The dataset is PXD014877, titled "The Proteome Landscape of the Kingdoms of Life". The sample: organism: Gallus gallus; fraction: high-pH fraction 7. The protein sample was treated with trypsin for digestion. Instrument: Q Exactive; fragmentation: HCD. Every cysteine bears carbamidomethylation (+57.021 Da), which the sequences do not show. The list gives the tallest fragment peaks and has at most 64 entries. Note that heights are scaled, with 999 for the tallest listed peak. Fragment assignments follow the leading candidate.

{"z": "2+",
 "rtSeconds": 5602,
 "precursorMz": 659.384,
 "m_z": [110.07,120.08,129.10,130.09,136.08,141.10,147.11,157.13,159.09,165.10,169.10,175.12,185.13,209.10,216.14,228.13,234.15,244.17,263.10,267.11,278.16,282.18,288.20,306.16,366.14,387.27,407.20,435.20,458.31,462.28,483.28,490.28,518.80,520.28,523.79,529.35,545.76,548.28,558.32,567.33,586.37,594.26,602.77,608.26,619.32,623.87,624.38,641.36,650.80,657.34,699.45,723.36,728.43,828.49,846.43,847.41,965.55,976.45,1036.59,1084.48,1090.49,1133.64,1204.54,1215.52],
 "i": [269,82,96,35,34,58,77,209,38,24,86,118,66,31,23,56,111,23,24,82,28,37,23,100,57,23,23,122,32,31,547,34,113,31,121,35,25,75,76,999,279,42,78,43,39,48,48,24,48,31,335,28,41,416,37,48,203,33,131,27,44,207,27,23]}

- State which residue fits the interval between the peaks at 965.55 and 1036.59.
  Difference 71.04, in line with alanine (A) (residue mass 71.04).

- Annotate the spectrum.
  110.07 (Imm-H), 141.10 (int PA-CO), 157.13 (a2), 169.10 (int PA), 175.12 (y1), 185.13 (b2), 209.10 (int AH), 267.11 (int HE), 282.18 (b3), 288.20 (y2), 306.16 (int PAH), 387.27 (y3), 435.20 (int PAHE), 458.31 (y4), 462.28 (a5), 483.28 (y9++), 490.28 (b5), 518.80 (y10++), 529.35 (y5), 548.28 (int PAHEL), 558.32 (y11-H2O++), 567.33 (y11++), 586.37 (y6), 619.32 (b6), 623.87 (y12++), 699.45 (y7), 828.49 (y8), 965.55 (y9), 1036.59 (y10), 1133.64 (y11)

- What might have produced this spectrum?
  ALPAHELGAAVIR, 0.99